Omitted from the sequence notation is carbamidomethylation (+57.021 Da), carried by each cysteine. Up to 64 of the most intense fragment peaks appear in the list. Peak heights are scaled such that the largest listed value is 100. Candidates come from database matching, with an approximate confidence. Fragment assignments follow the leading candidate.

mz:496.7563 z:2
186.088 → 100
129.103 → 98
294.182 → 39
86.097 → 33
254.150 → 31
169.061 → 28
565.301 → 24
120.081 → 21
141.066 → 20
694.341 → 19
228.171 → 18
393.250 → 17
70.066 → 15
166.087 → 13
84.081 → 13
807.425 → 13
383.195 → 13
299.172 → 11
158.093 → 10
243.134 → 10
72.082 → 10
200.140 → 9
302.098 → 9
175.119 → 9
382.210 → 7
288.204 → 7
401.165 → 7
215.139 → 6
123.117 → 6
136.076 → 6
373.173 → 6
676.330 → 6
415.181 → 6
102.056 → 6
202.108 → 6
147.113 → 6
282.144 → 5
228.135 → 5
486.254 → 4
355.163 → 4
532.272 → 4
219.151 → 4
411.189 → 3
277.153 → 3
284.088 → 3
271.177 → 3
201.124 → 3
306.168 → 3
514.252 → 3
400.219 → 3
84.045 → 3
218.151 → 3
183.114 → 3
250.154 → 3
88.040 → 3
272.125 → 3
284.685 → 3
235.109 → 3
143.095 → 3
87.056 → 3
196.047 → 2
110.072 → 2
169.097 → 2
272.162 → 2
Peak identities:
166.087: y1 +F
294.182: y2 +K
393.250: y3 +V
565.301: y5 +GD
694.341: y6 +E
807.425: y7 +L
186.088: b2 +AN
299.172: b3 +L
277.153: y2-NH3
676.330: y6-H2O
169.061: b2-NH3
282.144: b3-NH3
411.189: b4-NH3
158.093: a2
271.177: a3
200.140: int(NL-CO)
215.139: int(LE-CO)
228.135: int(NL)
228.171: int(VK)
243.134: int(LE)
272.125: int(GDV)
284.088: int(EGD-H2O)
302.098: int(EGD)
400.219: int(GDVK)
401.165: int(EGDV)
415.181: int(LEGD)
72.082: imm(V)
84.045: imm(E-H2O)
84.081: imm(K-NH3)
86.097: imm(L/I)
87.056: imm(N)
88.040: imm(D)
102.056: imm(E)
120.081: imm(F)
Best candidate: ANLEGDVKF
Estimated confidence: confident
Competing matches: n/a
PTMs: none
Formula: C44H69N11O15
Theoretical neutral mass: 991.4975 Da
Precursor error: +0.6 ppm
Bond coverage: 6 of 8
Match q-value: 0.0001
Source protein: Large ribosomal subunit protein uL4 C-terminal domain-containing protein (Esi_0454_0002, D7G1N6)
Location: 371-379
Species: Ectocarpus siliculosus
Neutral mass: 991.498 Da
Order not fixed by the main ion series: A1-N2, G5-D6

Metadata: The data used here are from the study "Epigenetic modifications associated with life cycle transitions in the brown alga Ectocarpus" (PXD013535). Sample organism: Ectocarpus siliculosus. Conditions of this sample: strain: Ec32; material: histones from isolated nuclei; extract: acid-extracted histones, SDS-PAGE gel band, protease digest. Proteins were proteolysed with trypsin. The instrument in this experiment was Q Exactive HF-X; ions were fragmented by HCD.